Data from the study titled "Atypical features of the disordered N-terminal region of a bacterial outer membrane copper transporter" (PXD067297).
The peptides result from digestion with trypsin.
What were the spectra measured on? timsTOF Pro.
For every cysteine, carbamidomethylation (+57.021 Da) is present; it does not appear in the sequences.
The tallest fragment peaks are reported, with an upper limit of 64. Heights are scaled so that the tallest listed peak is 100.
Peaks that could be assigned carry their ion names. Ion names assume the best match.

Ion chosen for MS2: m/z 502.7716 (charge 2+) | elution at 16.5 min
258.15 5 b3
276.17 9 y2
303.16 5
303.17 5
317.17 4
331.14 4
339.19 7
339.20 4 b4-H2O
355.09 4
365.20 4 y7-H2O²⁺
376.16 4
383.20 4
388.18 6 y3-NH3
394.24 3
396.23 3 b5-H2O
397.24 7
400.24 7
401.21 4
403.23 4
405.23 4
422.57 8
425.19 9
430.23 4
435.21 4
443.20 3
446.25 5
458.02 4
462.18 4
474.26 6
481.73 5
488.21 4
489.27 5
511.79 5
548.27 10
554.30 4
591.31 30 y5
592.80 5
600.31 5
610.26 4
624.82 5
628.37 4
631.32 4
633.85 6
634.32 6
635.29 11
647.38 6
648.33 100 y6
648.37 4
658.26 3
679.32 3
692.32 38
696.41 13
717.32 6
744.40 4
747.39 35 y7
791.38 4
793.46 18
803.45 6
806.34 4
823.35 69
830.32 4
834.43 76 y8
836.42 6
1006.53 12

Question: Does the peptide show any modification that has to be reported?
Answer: The answer is no.

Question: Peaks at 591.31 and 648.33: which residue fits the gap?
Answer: It works out to 57.02, which fits glycine (G) (residue mass 57.02).

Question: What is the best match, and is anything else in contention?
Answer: AVSVGSVETR (0.99)

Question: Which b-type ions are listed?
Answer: b3.

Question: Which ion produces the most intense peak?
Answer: The ion at m/z 648.33 is y6, corresponding to the last 6 residues (GSVETR), charge 1+.